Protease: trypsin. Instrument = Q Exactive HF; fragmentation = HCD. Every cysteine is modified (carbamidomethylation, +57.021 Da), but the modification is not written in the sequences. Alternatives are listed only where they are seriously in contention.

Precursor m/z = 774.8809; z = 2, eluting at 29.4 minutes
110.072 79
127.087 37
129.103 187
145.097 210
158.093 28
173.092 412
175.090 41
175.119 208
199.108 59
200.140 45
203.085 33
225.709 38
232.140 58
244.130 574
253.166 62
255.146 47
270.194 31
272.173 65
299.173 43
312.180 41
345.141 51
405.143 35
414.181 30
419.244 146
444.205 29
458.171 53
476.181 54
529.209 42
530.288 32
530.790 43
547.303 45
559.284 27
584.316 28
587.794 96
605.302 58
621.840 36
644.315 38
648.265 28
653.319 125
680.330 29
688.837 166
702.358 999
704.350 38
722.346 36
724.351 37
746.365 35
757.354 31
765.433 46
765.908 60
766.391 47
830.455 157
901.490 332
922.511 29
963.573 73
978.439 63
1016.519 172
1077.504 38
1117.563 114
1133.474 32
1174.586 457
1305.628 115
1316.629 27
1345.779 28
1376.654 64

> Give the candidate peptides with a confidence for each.
TAAMGTDAKPGEFPR
Assignment confidence: 0.99
Alternatives: n/a

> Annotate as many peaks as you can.
y1 (175.119), y2 (272.173), y3 (419.244), y5 (605.302), y6 (702.358), y7 (830.455), y8 (901.490), y9 (1016.519), y10 (1117.563), y10^2 (559.284), y11 (1174.586), y11^2 (587.794), y12 (1305.628), y12^2 (653.319), y13 (1376.654), y13^2 (688.837), y14^2 (724.351), b2 (173.092), b3 (244.130), b7 (648.265), y1-NH3 (158.093), y2-NH3 (255.146), y12-H2O^2 (644.315), y13-NH3^2 (680.330), b5-H2O (414.181), a2 (145.097), int(AM-CO) (175.090), int(AK) (200.140), int(AM) (203.085), int(GTDA) (345.141), int(MGTD) (405.143)

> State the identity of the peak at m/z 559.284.
The peak at m/z 559.284 is y10^2: the last 10 residues (TDAKPGEFPR), charge 2+.